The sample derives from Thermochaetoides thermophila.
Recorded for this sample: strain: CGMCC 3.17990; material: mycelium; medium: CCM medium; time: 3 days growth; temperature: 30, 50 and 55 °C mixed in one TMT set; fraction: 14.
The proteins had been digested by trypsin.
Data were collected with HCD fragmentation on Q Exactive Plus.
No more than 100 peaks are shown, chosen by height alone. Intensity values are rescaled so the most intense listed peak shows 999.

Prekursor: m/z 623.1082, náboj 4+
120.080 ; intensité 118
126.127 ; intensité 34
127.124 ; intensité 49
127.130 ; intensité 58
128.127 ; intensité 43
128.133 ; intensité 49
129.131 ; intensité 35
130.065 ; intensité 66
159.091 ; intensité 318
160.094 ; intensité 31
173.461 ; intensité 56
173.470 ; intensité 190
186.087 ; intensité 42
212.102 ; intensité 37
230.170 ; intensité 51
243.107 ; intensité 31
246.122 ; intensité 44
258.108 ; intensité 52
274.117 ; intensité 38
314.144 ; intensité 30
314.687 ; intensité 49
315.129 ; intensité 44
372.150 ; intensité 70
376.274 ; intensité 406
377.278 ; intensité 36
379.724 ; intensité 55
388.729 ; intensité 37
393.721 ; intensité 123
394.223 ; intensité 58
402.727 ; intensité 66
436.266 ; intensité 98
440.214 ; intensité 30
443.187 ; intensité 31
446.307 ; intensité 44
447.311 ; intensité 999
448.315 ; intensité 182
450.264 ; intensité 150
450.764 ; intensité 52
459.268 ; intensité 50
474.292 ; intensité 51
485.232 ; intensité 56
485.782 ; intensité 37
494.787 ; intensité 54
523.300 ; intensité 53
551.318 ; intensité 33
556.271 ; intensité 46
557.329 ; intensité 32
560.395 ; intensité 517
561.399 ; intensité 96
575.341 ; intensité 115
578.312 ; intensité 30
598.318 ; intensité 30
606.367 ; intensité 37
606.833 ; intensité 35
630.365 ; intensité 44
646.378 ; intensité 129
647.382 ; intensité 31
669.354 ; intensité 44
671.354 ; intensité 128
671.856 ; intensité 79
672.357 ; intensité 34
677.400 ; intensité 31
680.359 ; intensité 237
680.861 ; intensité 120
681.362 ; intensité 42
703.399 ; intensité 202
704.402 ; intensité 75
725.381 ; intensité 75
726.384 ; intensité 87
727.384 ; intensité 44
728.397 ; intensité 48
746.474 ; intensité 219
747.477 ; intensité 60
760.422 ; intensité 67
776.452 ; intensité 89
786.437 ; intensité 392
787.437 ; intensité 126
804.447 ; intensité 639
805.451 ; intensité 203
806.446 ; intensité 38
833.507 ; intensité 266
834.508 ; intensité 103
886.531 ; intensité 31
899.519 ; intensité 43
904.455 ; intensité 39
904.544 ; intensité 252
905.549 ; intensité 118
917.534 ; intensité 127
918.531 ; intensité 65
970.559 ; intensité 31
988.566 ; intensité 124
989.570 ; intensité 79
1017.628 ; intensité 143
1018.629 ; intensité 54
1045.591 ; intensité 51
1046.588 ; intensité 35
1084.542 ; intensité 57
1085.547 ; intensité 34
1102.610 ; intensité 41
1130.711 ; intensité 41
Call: [+229.1629]-MLTAGTLAGGQELLASWLAK[+229.1629]
Probability: 99%
Modifications: a TMT 6/10/11-plex tag on the N-terminus and a TMT 6/10/11-plex tag on K20
Precursor mass error: -3.7 ppm
Share of listed intensity explained: 71%
Bonds covered: 17 of 19
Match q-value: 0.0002
From protein: Integral membrane protein (CTHT_0071310, G0SFL8)
Taxon: Chaetomium thermophilum
Observed mass: 2488.404 Da
Order not shown by the fragments: M1-L2, Q11-E12
Annotated peaks:
| m/z | ion |
|---|---|
| 126.127 | reporter |
| 127.124 | reporter |
| 127.130 | reporter |
| 128.127 | reporter |
| 128.133 | reporter |
| 129.131 | reporter |
| 159.091 | imm W |
| 160.094 | imm W isotope |
| 186.087 | int GQ |
| 230.170 | intact tag |
| 243.107 | int GGQ |
| 246.122 | int SW-CO |
| 258.108 | int QE |
| 274.117 | int SW |
| 314.144 | int AGGQ |
| 315.129 | int GQE |
| 372.150 | int GGQE |
| 376.274 | y1+ |
| 377.278 | y1+ isotope |
| 447.311 | y2+ |
| 448.315 | y2+ isotope |
| 474.292 | b2+ |
| 557.329 | b3-H2O+ |
| 560.395 | y3+ |
| 561.399 | y3+ isotope |
| 575.341 | b3+ |
| 646.378 | b4+ |
| 647.382 | b4+ isotope |
| 703.399 | b5+ |
| 704.402 | b5+ isotope |
| 746.474 | y4+ |
| 747.477 | y4+ isotope |
| 776.452 | a6+ |
| 786.437 | b6-H2O+ |
| 787.437 | b6-H2O+ isotope |
| 804.447 | b6+ |
| 805.451 | b6+ isotope |
| 833.507 | y5+ |
| 834.508 | y5+ isotope |
| 886.531 | y6-H2O+ |
| 899.519 | b7-H2O+ |
| 904.544 | y6+ |
| 905.549 | y6+ isotope |
| 917.534 | b7+ |
| 918.531 | b7+ isotope |
| 970.559 | b8-H2O+ |
| 988.566 | b8+ |
| 989.570 | b8+ isotope |
| 1017.628 | y7+ |
| 1018.629 | y7+ isotope |
| 1045.591 | b9+ |
| 1046.588 | b9+ isotope |
| 1102.610 | b10+ |
| 1130.711 | y8+ |